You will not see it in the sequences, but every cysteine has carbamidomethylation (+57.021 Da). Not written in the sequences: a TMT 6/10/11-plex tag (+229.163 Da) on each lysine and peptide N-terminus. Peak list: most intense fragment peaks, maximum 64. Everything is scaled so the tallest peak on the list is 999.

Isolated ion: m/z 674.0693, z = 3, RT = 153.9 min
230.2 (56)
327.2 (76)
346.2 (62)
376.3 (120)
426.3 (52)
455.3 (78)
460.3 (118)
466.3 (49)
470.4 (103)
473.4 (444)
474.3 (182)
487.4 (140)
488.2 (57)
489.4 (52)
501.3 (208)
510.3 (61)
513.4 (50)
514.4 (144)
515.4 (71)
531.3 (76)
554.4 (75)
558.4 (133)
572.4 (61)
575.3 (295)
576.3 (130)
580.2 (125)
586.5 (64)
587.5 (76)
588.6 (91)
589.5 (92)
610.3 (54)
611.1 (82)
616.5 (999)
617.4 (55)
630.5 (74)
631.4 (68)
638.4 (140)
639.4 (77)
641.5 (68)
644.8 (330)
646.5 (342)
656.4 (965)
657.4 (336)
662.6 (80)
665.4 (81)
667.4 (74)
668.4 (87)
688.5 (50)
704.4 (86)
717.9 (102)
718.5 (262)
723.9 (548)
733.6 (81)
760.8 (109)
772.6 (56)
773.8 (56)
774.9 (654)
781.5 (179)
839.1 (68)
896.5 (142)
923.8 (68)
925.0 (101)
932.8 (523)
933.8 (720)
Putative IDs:
1. DDDIIKEFLPK, probability 99%
Modified residues: only the fixed ones; Formula: C85[13C]12H157N16[15N]3O26; Monoisotopic mass: 2019.1861 Da; Explained intensity: 31%; Backbone bonds with an ion: 8 of 10; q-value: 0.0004; Source protein: Lipid droplet-associated hydrolase (Ldah, Q8BVA5); Residues: 253-263; Protein's organism: Mus musculus; Order taken from the database: D1-D2, I5-K6
Fragment ions:
230.2 (56) (?)
327.2 (76) (?)
346.2 (62) (?)
376.3 (120) (y1)
426.3 (52) (?)
455.3 (78) (y2-H2O)
460.3 (118) (b2)
466.3 (49) (?)
470.4 (103) (?)
473.4 (444) (y2)
474.3 (182) (y2 13C)
487.4 (140) (?)
488.2 (57) (?)
489.4 (52) (?)
501.3 (208) (?)
510.3 (61) (?)
513.4 (50) (?)
514.4 (144) (?)
515.4 (71) (?)
531.3 (76) (?)
554.4 (75) (?)
558.4 (133) (?)
572.4 (61) (?)
575.3 (295) (b3)
576.3 (130) (b3 13C)
580.2 (125) (b6++)
586.5 (64) (y3)
587.5 (76) (?)
588.6 (91) (?)
589.5 (92) (?)
610.3 (54) (?)
611.1 (82) (?)
616.5 (999) (?)
617.4 (55) (?)
630.5 (74) (?)
631.4 (68) (?)
638.4 (140) (?)
639.4 (77) (?)
641.5 (68) (?)
644.8 (330) (b7++)
646.5 (342) (?)
656.4 (965) (?)
657.4 (336) (?)
662.6 (80) (?)
665.4 (81) (?)
667.4 (74) (?)
668.4 (87) (p-H2O+++)
688.5 (50) (b4)
704.4 (86) (?)
717.9 (102) (b8++)
718.5 (262) (?)
723.9 (548) (y8++)
733.6 (81) (y4)
760.8 (109) (?)
772.6 (56) (?)
773.8 (56) (?)
774.9 (654) (b9++)
781.5 (179) (?)
839.1 (68) (?)
896.5 (142) (?)
923.8 (68) (?)
925.0 (101) (?)
932.8 (523) (?)
933.8 (720) (?)

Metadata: The biological source of the sample is Mus musculus. Conditions of this sample: strain: NIH3T3; material: cell lysate; extract: biotinylated 20(S)-hydroxycholesterol probe pulldown; method: TMT6plex labelling, real-time search. The protein sample was treated with trypsin for digestion. MS/MS fragmentation: CID. Fragment m/z values are accurate only to about 0.5.